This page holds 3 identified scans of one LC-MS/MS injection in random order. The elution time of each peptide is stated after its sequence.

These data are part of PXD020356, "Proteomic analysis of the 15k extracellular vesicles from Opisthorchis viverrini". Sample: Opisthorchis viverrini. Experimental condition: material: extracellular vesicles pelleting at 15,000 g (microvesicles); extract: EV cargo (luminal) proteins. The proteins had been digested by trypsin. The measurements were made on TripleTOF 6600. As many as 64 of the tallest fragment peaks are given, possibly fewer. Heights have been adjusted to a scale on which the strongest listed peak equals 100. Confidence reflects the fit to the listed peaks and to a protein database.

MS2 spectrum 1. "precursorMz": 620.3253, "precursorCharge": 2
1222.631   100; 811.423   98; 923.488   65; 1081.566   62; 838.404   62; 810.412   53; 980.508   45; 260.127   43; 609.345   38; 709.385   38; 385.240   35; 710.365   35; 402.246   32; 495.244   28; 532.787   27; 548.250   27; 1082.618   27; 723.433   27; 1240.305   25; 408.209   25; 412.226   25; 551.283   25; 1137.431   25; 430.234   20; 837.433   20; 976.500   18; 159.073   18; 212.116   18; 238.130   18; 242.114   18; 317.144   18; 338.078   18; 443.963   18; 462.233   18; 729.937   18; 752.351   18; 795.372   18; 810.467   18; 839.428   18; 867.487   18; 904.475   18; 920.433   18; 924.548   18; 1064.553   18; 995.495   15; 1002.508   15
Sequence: SATGLTTSISSSK - almost certain, 99%
What each peak is:
1222.631   100 <unknown>; 811.423   98 <unknown>; 923.488   65 <y9>; 1081.566   62 <y11>; 838.404   62 <unknown>; 810.412   53 <y8>; 980.508   45 <y10>; 260.127   43 <b3>; 609.345   38 <unknown>; 709.385   38 <y7>; 385.240   35 <unknown>; 710.365   35 <unknown>; 402.246   32 <unknown>; 495.244   28 <unknown>; 532.787   27 <y11-NH3²⁺>; 548.250   27 <unknown>; 1082.618   27 <unknown>; 723.433   27 <unknown>; 1240.305   25 <unknown>; 408.209   25 <y4>; 412.226   25 <b5-H2O>; 551.283   25 <unknown>; 1137.431   25 <unknown>; 430.234   20 <b5>; 837.433   20 <unknown>; 976.500   18 <unknown>; 159.073   18 <unknown>; 212.116   18 <unknown>; 238.130   18 <unknown>; 242.114   18 <b3-H2O>; 317.144   18 <b4>; 338.078   18 <unknown>; 443.963   18 <unknown>; 462.233   18 <unknown>; 729.937   18 <unknown>; 752.351   18 <unknown>; 795.372   18 <unknown>; 810.467   18 <unknown>; 839.428   18 <unknown>; 867.487   18 <unknown>; 904.475   18 <unknown>; 920.433   18 <unknown>; 924.548   18 <unknown>; 1064.553   18 <y11-NH3>; 995.495   15 <unknown>; 1002.508   15 <unknown>
Retention time: 17.5 min

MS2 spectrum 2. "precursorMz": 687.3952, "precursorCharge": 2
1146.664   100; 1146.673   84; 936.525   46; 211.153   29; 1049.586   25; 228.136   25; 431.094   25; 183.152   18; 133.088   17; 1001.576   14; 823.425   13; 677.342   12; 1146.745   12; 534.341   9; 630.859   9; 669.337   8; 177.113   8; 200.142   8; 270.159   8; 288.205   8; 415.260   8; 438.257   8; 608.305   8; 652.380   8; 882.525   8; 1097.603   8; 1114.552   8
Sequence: LNPILTEFWIK - almost certain, 99%
What each peak is:
1146.664   100 <y9>; 1146.673   84 <unknown>; 936.525   46 <y7>; 211.153   29 <unknown>; 1049.586   25 <unknown>; 228.136   25 <b2>; 431.094   25 <unknown>; 183.152   18 <unknown>; 133.088   17 <unknown>; 1001.576   14 <unknown>; 823.425   13 <unknown>; 677.342   12 <unknown>; 1146.745   12 <unknown>; 534.341   9 <b5-NH3>; 630.859   9 <y10²⁺>; 669.337   8 <unknown>; 177.113   8 <unknown>; 200.142   8 <a2>; 270.159   8 <unknown>; 288.205   8 <unknown>; 415.260   8 <unknown>; 438.257   8 <unknown>; 608.305   8 <unknown>; 652.380   8 <unknown>; 882.525   8 <unknown>; 1097.603   8 <unknown>; 1114.552   8 <unknown>
Retention time: 38.1 min

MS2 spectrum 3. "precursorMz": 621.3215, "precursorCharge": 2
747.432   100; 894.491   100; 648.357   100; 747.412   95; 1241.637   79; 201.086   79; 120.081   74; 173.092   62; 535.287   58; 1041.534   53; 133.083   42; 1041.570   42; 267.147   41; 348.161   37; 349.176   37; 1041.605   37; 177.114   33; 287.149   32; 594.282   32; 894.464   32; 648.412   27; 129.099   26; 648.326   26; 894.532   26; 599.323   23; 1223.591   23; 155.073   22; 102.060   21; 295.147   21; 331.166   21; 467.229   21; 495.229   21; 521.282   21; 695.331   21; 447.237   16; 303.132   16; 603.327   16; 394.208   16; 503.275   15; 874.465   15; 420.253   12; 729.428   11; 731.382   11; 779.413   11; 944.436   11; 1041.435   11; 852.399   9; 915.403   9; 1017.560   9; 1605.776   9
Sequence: AEFFVLSVDSK - almost certain, 99%
What each peak is:
747.432   100 <y7>; 894.491   100 <y8>; 648.357   100 <y6>; 747.412   95 <unknown>; 1241.637   79 <unknown>; 201.086   79 <b2>; 120.081   74 <Imm-F>; 173.092   62 <a2>; 535.287   58 <unknown>; 1041.534   53 <unknown>; 133.083   42 <unknown>; 1041.570   42 <y9>; 267.147   41 <unknown>; 348.161   37 <b3>; 349.176   37 <y3>; 1041.605   37 <unknown>; 177.114   33 <unknown>; 287.149   32 <unknown>; 594.282   32 <b5>; 894.464   32 <unknown>; 648.412   27 <unknown>; 129.099   26 <unknown>; 648.326   26 <unknown>; 894.532   26 <unknown>; 599.323   23 <unknown>; 1223.591   23 <unknown>; 155.073   22 <unknown>; 102.060   21 <unknown>; 295.147   21 <int FF>; 331.166   21 <y3-H2O>; 467.229   21 <a4>; 495.229   21 <b4>; 521.282   21 <y9²⁺>; 695.331   21 <unknown>; 447.237   16 <unknown>; 303.132   16 <unknown>; 603.327   16 <unknown>; 394.208   16 <unknown>; 503.275   15 <unknown>; 874.465   15 <unknown>; 420.253   12 <unknown>; 729.428   11 <y7-H2O>; 731.382   11 <unknown>; 779.413   11 <unknown>; 944.436   11 <unknown>; 1041.435   11 <unknown>; 852.399   9 <unknown>; 915.403   9 <unknown>; 1017.560   9 <unknown>; 1605.776   9 <unknown>
Retention time: 31.2 min